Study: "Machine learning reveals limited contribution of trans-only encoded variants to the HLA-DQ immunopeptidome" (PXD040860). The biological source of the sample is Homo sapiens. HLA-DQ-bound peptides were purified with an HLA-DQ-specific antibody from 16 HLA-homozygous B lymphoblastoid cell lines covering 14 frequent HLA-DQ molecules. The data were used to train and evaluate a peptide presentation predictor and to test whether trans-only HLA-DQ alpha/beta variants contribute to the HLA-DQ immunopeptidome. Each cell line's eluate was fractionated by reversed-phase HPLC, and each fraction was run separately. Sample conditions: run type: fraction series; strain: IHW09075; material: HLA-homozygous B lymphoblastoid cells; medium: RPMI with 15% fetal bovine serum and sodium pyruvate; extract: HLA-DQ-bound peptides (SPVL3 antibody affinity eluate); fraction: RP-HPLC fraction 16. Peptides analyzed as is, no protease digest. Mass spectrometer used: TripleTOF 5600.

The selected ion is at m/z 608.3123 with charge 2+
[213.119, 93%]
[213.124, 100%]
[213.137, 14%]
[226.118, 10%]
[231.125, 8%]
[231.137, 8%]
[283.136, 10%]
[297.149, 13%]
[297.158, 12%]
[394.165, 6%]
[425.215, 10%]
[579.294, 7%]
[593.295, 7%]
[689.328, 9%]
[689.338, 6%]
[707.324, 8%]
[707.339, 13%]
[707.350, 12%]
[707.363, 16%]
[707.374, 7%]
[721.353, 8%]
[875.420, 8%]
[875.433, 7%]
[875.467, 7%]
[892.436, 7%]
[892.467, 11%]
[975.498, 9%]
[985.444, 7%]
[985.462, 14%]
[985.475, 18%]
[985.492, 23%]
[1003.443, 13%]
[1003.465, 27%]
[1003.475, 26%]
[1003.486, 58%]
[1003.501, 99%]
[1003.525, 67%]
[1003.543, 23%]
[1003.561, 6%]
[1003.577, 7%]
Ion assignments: y2 at 213.12, int(PGA) at 226.12, b4 at 283.14, int(AQP) at 297.16, int(QPAQ) at 425.22, b8 at 579.29, b9-H2O at 689.34, b9 at 707.35, b11 at 875.43, a12 at 975.50, b12-H2O at 985.49, b12 at 1003.50
Candidates:
1) GPGAPAGAQPAQPP	fairly confident
Theoretical neutral mass: 1214.6044 Da | Matched intensity: 37% | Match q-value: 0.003 | Taxon: Homo sapiens